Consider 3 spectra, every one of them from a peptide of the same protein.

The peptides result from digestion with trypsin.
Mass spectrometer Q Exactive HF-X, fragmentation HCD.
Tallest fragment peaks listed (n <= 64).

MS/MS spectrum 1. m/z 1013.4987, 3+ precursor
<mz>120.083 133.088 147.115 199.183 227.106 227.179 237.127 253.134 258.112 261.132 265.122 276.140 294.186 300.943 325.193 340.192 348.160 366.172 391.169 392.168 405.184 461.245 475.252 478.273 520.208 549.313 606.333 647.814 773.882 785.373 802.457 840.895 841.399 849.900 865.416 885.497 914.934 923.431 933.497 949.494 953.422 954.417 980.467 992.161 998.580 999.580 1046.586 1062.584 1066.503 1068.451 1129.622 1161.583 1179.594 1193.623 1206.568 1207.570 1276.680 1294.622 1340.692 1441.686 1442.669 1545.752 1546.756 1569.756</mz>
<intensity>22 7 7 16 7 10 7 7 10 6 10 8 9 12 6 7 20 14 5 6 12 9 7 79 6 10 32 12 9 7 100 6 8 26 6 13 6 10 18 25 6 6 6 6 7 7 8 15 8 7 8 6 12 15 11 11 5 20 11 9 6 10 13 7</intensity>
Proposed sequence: IINGGSHADNSIDFQEFMIM[Oxidation]PVGAPSFK
Confidence in the match: 90%
Close rivals: IINGGSHADNSIDFQEFM[Oxidation]IMPVGAPSFK (confidence 5%)
Peak labels for the leading candidate:
* 147.115 = y1
* 294.186 = y2
* 478.273 = y4
* 549.313 = y5
* 606.333 = y6
* 802.457 = y8
* 949.494 = y9
* 475.252 = y9^2
* 1062.584 = y10
* 1193.623 = y11
* 1340.692 = y12
* 227.179 = b2
* 1066.503 = b11
* 1179.594 = b12
* 1294.622 = b13
* 647.814 = b13^2
* 1441.686 = b14
* 1569.756 = b15
* 785.373 = b15^2
* 849.900 = b16^2
* 923.431 = b17^2
* 461.245 = y4-NH3
* 885.497 = y9-CH4SO
* 998.580 = y10-CH4SO
* 1129.622 = y11-CH4SO
* 1161.583 = b12-H2O
* 840.895 = b16-H2O^2
* 914.934 = b17-NH3^2
* 199.183 = a2
* 992.161 = precursor-CH4SO^3
* 258.112 = int. QE
* 261.132 = int. IM[Oxidation]
* 276.140 = int. FQ
* 325.193 = int. PVGA
* 391.169 = int. DFQ
* 405.184 = int. FQE
* 520.208 = int. DFQE
* 120.083 = immonium F
* 841.399 = b16-H2O^2 M+1
* 999.580 = y10-CH4SO M+1

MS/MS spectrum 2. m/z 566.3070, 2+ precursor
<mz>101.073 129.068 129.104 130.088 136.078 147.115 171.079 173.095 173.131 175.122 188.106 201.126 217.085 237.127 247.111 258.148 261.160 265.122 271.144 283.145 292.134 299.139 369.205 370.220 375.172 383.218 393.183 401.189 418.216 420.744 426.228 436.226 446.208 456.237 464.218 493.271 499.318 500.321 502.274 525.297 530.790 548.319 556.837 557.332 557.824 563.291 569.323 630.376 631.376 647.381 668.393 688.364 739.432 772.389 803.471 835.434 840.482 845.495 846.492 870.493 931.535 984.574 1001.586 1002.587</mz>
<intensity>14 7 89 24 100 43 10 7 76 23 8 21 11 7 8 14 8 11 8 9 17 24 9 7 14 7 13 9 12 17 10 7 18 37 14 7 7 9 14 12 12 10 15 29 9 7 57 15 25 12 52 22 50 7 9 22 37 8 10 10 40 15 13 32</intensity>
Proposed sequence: AGYTAVISH[Carbamidomethyl]R
Confidence in the match: 90%
Peak labels:
* 175.122 = y1
* 369.205 = y2
* 456.237 = y3
* 569.323 = y4
* 668.393 = y5
* 739.432 = y6
* 370.220 = y6^2
* 840.482 = y7
* 420.744 = y7^2
* 502.274 = y8^2
* 530.790 = y9^2
* 129.068 = b2
* 292.134 = b3
* 393.183 = b4
* 464.218 = b5
* 563.291 = b6
* 493.271 = y8-H2O^2
* 375.172 = b4-H2O
* 446.208 = b5-H2O
* 101.073 = a2
* 436.226 = a5
* 173.095 = int. TA
* 173.131 = int. IS-CO
* 201.126 = int. IS
* 237.127 = int. YT-CO
* 247.111 = int. YT-H2O
* 265.122 = int. YT
* 136.078 = immonium Y

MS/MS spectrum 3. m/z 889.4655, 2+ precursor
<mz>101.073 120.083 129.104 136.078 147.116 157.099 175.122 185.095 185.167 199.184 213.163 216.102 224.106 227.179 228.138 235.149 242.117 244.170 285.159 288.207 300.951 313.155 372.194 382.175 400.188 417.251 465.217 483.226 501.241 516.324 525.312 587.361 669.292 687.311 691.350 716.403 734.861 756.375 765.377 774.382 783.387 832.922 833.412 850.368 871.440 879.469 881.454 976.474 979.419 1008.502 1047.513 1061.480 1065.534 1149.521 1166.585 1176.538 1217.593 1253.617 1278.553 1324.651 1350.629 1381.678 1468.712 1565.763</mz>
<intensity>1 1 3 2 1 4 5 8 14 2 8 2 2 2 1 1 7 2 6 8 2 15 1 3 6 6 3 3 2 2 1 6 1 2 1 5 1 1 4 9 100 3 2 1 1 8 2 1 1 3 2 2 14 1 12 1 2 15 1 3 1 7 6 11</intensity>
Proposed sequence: IVPSGASTGEYEAVELR
Confidence in the match: 99%
Peak labels:
* 175.122 = y1
* 288.207 = y2
* 417.251 = y3
* 516.324 = y4
* 587.361 = y5
* 716.403 = y6
* 879.469 = y7
* 1065.534 = y9
* 1166.585 = y10
* 1253.617 = y11
* 1324.651 = y12
* 1381.678 = y13
* 1468.712 = y14
* 734.861 = y14^2
* 1565.763 = y15
* 783.387 = y15^2
* 832.922 = y16^2
* 213.163 = b2
* 525.312 = b6
* 774.382 = y15-H2O^2
* 881.454 = b10-H2O
* 185.167 = a2
* 157.099 = int. PS-CO
* 185.095 = int. PS
* 216.102 = int. SGA
* 224.106 = int. PSG-H2O
* 242.117 = int. PSG
* 313.155 = int. PSGA
* 400.188 = int. PSGAS
* 136.078 = immonium Y

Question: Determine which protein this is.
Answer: Enolase (eno, A0A1D2K5L8, Brochothrix thermosphacta).

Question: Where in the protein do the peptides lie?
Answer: IVPSGASTGEYEAVELR (36-52), IINGGSHADNSIDFQEFMIMPVGAPSFK (149-176), AGYTAVISHR (360-369).

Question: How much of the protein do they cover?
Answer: The peptides include 55 of the 431 residues of the protein (13%).